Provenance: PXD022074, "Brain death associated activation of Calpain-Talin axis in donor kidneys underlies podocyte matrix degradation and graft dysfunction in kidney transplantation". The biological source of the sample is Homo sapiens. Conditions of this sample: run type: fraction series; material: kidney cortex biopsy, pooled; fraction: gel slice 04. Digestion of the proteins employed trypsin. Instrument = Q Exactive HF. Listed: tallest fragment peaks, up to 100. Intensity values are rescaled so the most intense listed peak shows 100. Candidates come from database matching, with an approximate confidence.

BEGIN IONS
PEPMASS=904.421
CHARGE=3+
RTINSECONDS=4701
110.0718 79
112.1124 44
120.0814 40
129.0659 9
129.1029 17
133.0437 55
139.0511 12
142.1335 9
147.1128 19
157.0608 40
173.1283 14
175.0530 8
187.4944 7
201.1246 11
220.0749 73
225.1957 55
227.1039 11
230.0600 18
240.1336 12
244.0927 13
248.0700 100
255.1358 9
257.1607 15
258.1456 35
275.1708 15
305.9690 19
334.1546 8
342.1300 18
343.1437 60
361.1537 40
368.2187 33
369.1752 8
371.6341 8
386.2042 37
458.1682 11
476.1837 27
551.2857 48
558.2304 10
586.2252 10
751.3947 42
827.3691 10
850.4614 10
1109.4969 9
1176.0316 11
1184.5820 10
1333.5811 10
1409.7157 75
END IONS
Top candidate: C[Carbamidomethyl]SLDQLDDAFHPEWFVSLFEQK, probability 0.90
Modifications: carbamidomethylation on C1; Monoisotopic mass: 2710.2374 Da; Intensity explained: 72%; Bond coverage: 9 of 21; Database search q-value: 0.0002; Taxon: Homo sapiens; Precursor neutral mass: 2710.241 Da; Order not fixed by the main ion series: C1-S2, Q5-H11, P12-F15, S17-L18, F19-E20
Annotated peaks:
- y1 +K, 147.1128
- y2 +Q, 275.1708
- y4 +FE, 551.2857
- y6 +SL, 751.3947
- y7 +V, 850.4614
- y11, 1409.7157
- y19^2+, 1176.0316
- b2 +C[Carbamidomethyl]S, 248.0700
- b3 +L, 361.1537
- b4 +D, 476.1837
- y1-H2O, 129.1029
- y2-H2O, 257.1607
- y2-NH3, 258.1456
- y3-H2O, 386.2042
- b2-H2O, 230.0600
- b3-H2O, 343.1437
- b4-H2O, 458.1682
- b5-H2O, 586.2252
- a1, 133.0437
- a2, 220.0749
- int. SL-CO, 173.1283
- int. SL, 201.1246
- int. PE, 227.1039
- int. DQ, 244.0927
- int. WF, 334.1546
- imm. H, 110.0718
- imm. F, 120.0814